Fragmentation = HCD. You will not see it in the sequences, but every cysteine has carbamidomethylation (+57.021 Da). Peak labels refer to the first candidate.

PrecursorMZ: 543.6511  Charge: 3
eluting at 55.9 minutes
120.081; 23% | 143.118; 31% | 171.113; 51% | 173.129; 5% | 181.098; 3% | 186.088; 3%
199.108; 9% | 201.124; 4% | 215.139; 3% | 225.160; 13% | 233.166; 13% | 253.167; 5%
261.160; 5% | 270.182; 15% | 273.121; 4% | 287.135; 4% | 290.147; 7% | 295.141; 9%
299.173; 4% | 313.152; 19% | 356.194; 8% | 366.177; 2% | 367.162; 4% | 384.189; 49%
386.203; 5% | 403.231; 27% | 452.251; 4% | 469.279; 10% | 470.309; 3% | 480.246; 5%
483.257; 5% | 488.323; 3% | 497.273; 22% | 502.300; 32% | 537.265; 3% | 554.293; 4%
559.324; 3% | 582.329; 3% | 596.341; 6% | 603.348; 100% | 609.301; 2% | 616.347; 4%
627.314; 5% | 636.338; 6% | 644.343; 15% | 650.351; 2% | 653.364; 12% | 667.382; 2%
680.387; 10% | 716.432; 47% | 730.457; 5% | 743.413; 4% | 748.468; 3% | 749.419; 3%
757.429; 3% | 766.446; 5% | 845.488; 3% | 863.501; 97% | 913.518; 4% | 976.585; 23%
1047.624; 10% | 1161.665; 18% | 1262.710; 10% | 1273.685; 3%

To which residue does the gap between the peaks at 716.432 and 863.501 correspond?
Spacing 147.069 -> phenylalanine (F), residue mass 147.068.

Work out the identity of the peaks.
120.081 -> imm(F) | 143.118 -> a2 | 171.113 -> b2 | 173.129 -> TV-CO internal | 181.098 -> PT-H2O internal | 186.088 -> NA internal | 199.108 -> PT internal | 201.124 -> TV internal | 215.139 -> IT internal | 233.166 -> IF-CO internal | 261.160 -> IF internal | 270.182 -> b3 | 273.121 -> y2-NH3 | 287.135 -> TNA internal | 290.147 -> y2 | 295.141 -> PTN-H2O internal | 299.173 -> NAI internal | 313.152 -> PTN internal | 384.189 -> PTNA internal | 386.203 -> y3-NH3 | 403.231 -> y3 | 470.309 -> TVLR internal | 497.273 -> PTNAI internal | 502.300 -> y4 | 582.329 -> b6 | 603.348 -> y5 | 636.338 -> b7-NH3 | 644.343 -> PTNAIF internal | 653.364 -> b7 | 680.387 -> y12^2 | 716.432 -> y6 | 749.419 -> b8-NH3 | 766.446 -> b8 | 845.488 -> y7-H2O | 863.501 -> y7 | 913.518 -> b9 | 976.585 -> y8 | 1047.624 -> y9 | 1161.665 -> y10 | 1262.710 -> y11

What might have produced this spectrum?
GLVPTNAIFITVLRD
Assignment confidence: very high, 99%

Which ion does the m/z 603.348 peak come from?
The ion y5 accounts for m/z 603.348: the last 5 residues (TVLRD), charge 1+.

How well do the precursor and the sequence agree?
We calculate m/z 543.6505, so the error is +1.1 ppm.

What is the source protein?
Galactosylceramide sulfotransferase (GAL3ST1, Q99999), residues 151 to 165.

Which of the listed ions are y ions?
y2, y3, y4, y5, y6, y7, y8, y9, y10, y11 and y12.